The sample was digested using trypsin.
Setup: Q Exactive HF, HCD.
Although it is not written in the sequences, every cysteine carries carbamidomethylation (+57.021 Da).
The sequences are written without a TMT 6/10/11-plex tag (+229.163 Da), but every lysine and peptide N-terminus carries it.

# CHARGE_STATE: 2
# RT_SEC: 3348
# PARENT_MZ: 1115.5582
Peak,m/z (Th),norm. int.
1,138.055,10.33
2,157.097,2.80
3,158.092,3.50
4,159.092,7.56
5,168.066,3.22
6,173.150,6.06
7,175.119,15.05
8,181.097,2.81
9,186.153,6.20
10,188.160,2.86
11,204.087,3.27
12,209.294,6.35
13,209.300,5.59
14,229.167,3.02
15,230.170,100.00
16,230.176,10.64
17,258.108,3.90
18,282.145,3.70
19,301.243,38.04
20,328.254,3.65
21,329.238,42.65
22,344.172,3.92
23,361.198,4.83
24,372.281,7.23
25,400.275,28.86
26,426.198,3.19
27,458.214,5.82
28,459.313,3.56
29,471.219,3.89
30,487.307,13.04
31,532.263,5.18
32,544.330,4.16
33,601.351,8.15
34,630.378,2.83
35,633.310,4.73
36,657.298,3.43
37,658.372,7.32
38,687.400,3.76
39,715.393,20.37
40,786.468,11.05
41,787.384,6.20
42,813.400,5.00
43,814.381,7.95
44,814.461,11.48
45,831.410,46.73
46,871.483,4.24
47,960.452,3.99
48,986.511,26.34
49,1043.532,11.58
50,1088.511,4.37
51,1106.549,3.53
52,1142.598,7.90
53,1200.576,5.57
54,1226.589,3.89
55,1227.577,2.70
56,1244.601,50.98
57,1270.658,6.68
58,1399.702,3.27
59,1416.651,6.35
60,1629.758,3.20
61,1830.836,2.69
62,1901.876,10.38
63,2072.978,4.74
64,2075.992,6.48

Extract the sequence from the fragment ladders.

Converting the precursor at m/z 1115.5582 (2+) to neutral mass gives 2229.102 Da.

Here is the y series, read from the C-terminus and starting from water plus a proton (19.018):
y1 175.119: +156.101 = R
y2 361.198: +186.079 = W
y4 532.263: +171.065 = a gap that fits G + N (order open)
y5 633.310: +101.047 = T
y7 831.410: +198.100 = a gap that fits P + T (order open)
y8 960.452: +129.042 = E
y9 1088.511: +128.059 = Q
y(n) 1244.601: +156.090 = a gap that fits R, or G + V (order open)
y(n) 1416.651: +172.050 = a gap that fits D + G (order open)
y(n) 1629.758: +213.107 = a gap that fits G + R, or N + V (order open)
y(n) 1830.836: +201.078 = a gap that fits N + S (order open)
y(n) 1901.876: +71.040 = A
Last y -> MH+ (whole peptide): 328.23 = V with the terminal +229.16

Reading from the N-terminal end, the b series starts at a proton (1.007):
b1 329.238: +328.231 = V with the terminal +229.16
b2 400.275: +71.037 = A
b3 487.307: +87.032 = S
b4 544.330: +57.023 = G
b5 601.351: +57.021 = G
b6 658.372: +57.021 = G
b7 715.393: +57.021 = G
b8 814.461: +99.068 = V
b9 871.483: +57.022 = G
b10 986.511: +115.028 = D
b11 1043.532: +57.021 = G
b12 1142.598: +99.066 = V
b13 1270.658: +128.060 = Q
b14 1399.702: +129.044 = E

Reading, N- to C-terminus: VASGGGGVGDGVQE[198.100]T[171.065]WR (unresolved stretches are given as masses).

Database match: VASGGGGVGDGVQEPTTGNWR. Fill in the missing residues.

PT accounts for the 198.100 gap (calc. 198.100).
GN accounts for the 171.065 gap (calc. 171.064).
Total: 2229.098 Da calculated, 2229.102 Da from the precursor.

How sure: 99%
Marked peaks: int. GV at 157.097; y1-NH3 at 158.092; immonium W at 159.092; y1 at 175.119; tag ion at 230.170; int. QE at 258.108; a1 at 301.243; b1 at 329.238; y2-NH3 at 344.172; y2 at 361.198; a2 at 372.281; b2 at 400.275; y3-NH3 at 458.214; a3 at 459.313; int. PTTGN at 471.219; b3 at 487.307; y4 at 532.263; b4 at 544.330; b5 at 601.351; a6 at 630.378; y5 at 633.310; int. PTTGNW at 657.298; b6 at 658.372; a7 at 687.400; b7 at 715.393; a8 at 786.468; y7-H2O at 813.400; y7-NH3 at 814.381; b8 at 814.461; y7 at 831.410; b9 at 871.483; y8 at 960.452; b10 at 986.511; b11 at 1043.532; y9 at 1088.511; precursor-H2O++ at 1106.549; b12 at 1142.598; y11-H2O at 1226.589; y11-NH3 at 1227.577; y11 at 1244.601; b13 at 1270.658; b14 at 1399.702; y13 at 1416.651; y16 at 1629.758; y19 at 1830.836; y20 at 1901.876